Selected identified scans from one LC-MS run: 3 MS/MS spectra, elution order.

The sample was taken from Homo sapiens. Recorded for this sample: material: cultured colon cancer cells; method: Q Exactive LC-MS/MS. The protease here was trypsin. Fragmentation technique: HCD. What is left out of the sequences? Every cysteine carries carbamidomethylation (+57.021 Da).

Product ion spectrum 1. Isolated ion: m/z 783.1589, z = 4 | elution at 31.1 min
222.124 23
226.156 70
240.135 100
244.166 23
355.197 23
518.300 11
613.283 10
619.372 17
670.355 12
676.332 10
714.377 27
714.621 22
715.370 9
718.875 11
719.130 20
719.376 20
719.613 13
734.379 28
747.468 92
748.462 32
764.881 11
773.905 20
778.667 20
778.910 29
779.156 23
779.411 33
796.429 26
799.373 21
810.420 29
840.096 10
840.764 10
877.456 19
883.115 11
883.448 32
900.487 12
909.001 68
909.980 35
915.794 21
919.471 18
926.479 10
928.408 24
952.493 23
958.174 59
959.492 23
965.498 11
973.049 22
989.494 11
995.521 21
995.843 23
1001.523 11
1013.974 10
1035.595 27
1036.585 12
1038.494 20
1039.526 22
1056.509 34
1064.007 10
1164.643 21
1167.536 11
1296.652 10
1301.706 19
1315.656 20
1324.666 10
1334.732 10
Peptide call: EKPKEEEWEKPKDAAGLECKPRPLHK, probability 90%
Chemical formula: C138H221N39O42S; Matched intensity: 58%
Peak identities: 226.156 = int KP, 240.135 = b2-H2O, 355.197 = b3, 518.300 = y8++, 613.283 = int PKEEE, 718.875 = y24++++, 719.130 = y24++++ isotope, 719.376 = y24++++ 2nd isotope, 747.468 = y6, 778.667 = precursor-H2O++++, 778.910 = precursor-NH3++++, 779.156 = precursor-NH3++++ isotope, 779.411 = precursor-NH3++++ 2nd isotope, 796.429 = y14++, 840.096 = y21+++, 883.115 = y22+++, 883.448 = y22+++ isotope, 900.487 = y16-NH3++, 909.001 = y16++, 958.174 = y24+++, 973.049 = y17++, 1035.595 = y8, 1038.494 = b8-H2O, 1039.526 = b18-NH3++, 1056.509 = b8, 1164.643 = y9, 1167.536 = b9-H2O, 1315.656 = y22-NH3++, 1334.732 = y11

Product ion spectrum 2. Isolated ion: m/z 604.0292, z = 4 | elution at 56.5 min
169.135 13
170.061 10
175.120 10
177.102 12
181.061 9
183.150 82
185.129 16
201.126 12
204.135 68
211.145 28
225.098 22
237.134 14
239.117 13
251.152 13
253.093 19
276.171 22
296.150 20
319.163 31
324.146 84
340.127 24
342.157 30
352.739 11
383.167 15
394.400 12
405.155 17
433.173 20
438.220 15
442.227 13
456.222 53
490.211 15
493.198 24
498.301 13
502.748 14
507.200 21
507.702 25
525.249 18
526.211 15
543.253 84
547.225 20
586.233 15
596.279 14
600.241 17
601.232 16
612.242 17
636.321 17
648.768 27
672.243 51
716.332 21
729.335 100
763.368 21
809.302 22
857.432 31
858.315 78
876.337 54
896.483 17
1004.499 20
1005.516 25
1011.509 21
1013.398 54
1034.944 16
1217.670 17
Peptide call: GFHCESSAHWPIFKWSHDGK, probability 99%
Chemical formula: C111H149N31O29S; Matched intensity: 59%
Peak identities: 177.102 = a2, 183.150 = int PI-CO, 204.135 = y2, 211.145 = int PI, 225.098 = int SH, 253.093 = int HD, 276.171 = int FK, 319.163 = y3, 324.146 = b3-H2O, 340.127 = int SHD, 342.157 = b3, 383.167 = int SSAH, 456.222 = y4, 502.748 = y8++, 507.200 = b9++, 507.702 = b9++ isotope, 525.249 = y5-H2O, 543.253 = y5, 600.241 = b10++, 648.768 = b11++, 729.335 = y6, 857.432 = y7, 876.337 = b8, 1004.499 = y8, 1013.398 = b9

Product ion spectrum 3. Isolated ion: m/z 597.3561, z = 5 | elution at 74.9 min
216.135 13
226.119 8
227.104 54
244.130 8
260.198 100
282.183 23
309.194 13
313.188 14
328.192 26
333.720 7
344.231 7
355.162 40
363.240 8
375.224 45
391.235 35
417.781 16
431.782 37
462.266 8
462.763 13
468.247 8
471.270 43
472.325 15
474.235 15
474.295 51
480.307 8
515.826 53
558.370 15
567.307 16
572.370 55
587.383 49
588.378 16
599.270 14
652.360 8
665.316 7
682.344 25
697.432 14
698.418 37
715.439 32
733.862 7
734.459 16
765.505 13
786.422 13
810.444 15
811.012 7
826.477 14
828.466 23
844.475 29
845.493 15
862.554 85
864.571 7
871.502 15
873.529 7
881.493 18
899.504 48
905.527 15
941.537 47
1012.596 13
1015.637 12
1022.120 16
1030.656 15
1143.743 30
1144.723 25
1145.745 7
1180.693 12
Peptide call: KSKKPPPVPALPSKLPTFGAPEQLVDLK, probability 99%
Chemical formula: C140H232N34O37; Matched intensity: 72%
Peak identities: 216.135 = b2, 226.119 = int GAP, 227.104 = int PE, 260.198 = y2, 282.183 = int PAL, 313.188 = int PSK, 333.720 = b6++, 344.231 = b3, 355.162 = int PEQ, 375.224 = y3, 391.235 = int PPPV, 431.782 = b8++, 462.266 = y8-H2O++, 462.763 = y8-NH3++, 468.247 = int PEQL, 471.270 = y8++, 472.325 = b4, 474.235 = int PTFGA, 474.295 = y4, 480.307 = b9++, 515.826 = b10++, 572.370 = b11++, 587.383 = y5, 682.344 = int PEQLVD, 697.432 = y6-H2O, 698.418 = y6-NH3, 715.439 = y6, 826.477 = y7-H2O, 828.466 = y15++, 844.475 = y7, 862.554 = b8, 941.537 = y8, 1012.596 = b20-H2O++, 1030.656 = b10, 1143.743 = b11